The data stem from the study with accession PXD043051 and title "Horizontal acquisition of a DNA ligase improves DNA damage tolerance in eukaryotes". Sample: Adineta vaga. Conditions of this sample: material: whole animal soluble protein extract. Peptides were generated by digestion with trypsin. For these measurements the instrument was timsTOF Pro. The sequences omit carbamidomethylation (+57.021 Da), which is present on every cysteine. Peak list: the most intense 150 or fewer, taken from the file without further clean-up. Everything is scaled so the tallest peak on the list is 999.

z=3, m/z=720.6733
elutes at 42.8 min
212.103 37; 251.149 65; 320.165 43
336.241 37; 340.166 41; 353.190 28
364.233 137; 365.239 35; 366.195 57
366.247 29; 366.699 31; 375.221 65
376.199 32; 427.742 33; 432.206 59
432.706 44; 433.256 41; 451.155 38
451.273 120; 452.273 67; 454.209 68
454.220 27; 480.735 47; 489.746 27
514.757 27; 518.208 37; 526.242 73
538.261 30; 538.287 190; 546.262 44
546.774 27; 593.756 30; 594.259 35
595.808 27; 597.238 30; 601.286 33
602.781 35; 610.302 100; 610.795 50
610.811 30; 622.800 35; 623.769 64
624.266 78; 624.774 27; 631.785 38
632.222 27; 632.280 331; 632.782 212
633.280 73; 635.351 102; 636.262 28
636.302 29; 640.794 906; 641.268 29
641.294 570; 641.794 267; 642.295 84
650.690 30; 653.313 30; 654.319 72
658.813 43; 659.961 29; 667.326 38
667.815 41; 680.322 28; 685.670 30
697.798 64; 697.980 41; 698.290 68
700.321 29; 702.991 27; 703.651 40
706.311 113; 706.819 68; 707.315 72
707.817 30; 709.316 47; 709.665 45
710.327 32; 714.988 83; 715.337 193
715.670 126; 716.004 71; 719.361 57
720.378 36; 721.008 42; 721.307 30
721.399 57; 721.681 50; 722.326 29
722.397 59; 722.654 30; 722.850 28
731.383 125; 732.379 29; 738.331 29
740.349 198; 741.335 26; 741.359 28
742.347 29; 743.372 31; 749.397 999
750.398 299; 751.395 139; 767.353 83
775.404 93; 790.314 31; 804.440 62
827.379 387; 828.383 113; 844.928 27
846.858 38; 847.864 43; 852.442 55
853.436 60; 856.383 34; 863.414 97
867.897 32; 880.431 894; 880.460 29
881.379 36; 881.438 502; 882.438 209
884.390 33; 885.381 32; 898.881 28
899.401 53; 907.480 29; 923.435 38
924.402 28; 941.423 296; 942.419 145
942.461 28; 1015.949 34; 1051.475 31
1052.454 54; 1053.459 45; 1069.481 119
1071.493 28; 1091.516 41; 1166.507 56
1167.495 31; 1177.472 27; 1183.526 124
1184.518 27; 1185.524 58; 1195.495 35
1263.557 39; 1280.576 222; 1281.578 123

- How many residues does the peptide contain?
  19 residues in total.

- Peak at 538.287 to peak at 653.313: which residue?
  Gap: 115.026 | Match: aspartate (D) | Residue mass: 115.027

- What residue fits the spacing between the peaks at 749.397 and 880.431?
  A residue mass of 131.040, that of methionine (M), matches the observed gap of 131.034.

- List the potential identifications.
  1. LHISPSNMPNQNSSDYLDK | 0.99

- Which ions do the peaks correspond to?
  y3 at 375.221, y4 at 538.287, y5 at 653.313, y6 at 740.349, y7 at 827.379, y8 at 941.423, y9 at 1069.481, y10 at 1183.526, y11 at 1280.576, y11(2+) at 640.794, y12(2+) at 706.311, y16(2+) at 898.881, b2 at 251.149, b3 at 364.233, b4 at 451.273, b6 at 635.351, b7 at 749.397, b8 at 880.431, b10 at 1091.516, b10(2+) at 546.262, b11(2+) at 610.302, b12(2+) at 667.326, y6-18 at 722.326, y8-17 at 924.402, y9-18 at 1051.475, y9-17 at 1052.454, y9-18(2+) at 526.242, y10-17 at 1166.507, y11-17 at 1263.557, y11-18(2+) at 631.785, y11-17(2+) at 632.280, y12-17(2+) at 697.798, y15-17(2+) at 846.858, b4-18 at 433.256, b7-18 at 731.383, b7-18(2+) at 366.195, b8-17 at 863.414, b8-17(2+) at 432.206, b9-17(2+) at 480.735, b11-18(2+) at 601.286, b12-17(2+) at 658.813, b16-18(2+) at 884.390, a3 at 336.241, a7 at 721.399, a8 at 852.442, prec-17(3+) at 714.988, internal-PN at 212.103, internal-PSNMPN at 641.268, b3 isotope at 365.239, b7-18(2+) isotope at 366.699, b8-17(2+) isotope at 432.706, b4 isotope at 452.273, y11-17(2+) isotope at 632.782, y11-17(2+) 2nd isotope at 633.280, y11(2+) isotope at 641.294, y11(2+) 2nd isotope at 641.794, y11(2+) 3rd isotope at 642.295, y12(2+) isotope at 706.819, y12(2+) 2nd isotope at 707.315, y12(2+) 3rd isotope at 707.817, y6 isotope at 741.359, b7 isotope at 750.398, b7 2nd isotope at 751.395, y7 isotope at 828.383, b8 isotope at 881.438, b8 2nd isotope at 882.438, y8 isotope at 942.419, y9-17 isotope at 1053.459, y11 isotope at 1281.578

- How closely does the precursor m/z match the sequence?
  Theory gives m/z 720.6724; the error is then +1.3 ppm.